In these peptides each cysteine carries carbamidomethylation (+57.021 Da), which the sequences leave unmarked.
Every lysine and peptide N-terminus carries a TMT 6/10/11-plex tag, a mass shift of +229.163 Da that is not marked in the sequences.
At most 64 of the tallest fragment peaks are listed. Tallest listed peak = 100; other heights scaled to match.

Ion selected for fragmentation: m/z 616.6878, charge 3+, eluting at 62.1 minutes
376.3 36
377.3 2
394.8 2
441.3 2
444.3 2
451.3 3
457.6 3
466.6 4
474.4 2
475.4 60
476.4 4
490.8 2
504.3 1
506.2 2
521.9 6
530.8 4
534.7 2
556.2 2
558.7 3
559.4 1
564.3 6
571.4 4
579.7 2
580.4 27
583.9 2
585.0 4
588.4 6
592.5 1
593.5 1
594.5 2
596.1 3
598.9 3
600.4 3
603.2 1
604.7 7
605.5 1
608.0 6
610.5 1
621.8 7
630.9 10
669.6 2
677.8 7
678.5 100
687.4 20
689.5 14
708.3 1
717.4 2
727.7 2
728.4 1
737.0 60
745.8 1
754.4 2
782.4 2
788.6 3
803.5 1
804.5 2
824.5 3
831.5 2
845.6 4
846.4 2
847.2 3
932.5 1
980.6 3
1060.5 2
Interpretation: SEAEANTQVTLVK (secure, 99%)
PTMs: only the fixed ones
Precursor error: +0.5 ppm
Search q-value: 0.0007
From protein: OTU domain-containing protein 3 (OTUD3, Q5T2D3)
Location: 379-391
Species: Homo sapiens
Observed mass: 1847.042 Da
Stretches of unproven order: S1-N6, T7-Q8
Peaks accounted for:
ion	m/z
y1	376.3
y2	475.4
y3	588.4
y4	689.5
y5	788.6
b6	831.5
b8++	530.8
b9++	580.4
b10++	630.9
b11++	687.4
b12++	737.0
b11-H2O++	678.5
y1 M+1	377.3
y2 M+1	476.4

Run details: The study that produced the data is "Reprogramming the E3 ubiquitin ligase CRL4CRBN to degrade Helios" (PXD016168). Taxon: Homo sapiens. Experimental condition: run type: fraction series; strain: Jurkat; material: cells; health: T-cell acute lymphoblastic leukemia cell line; time: 4 hours; tmt channels: vehicle (DMSO) x3, ALV1 1 µM, ALV2 1 µM; fraction: 9. Proteins were cut into peptides with trypsin. MS2 spectra: CID, acquired on Orbitrap Fusion Lumos. The fragment scans are low resolution (about ±0.5 m/z).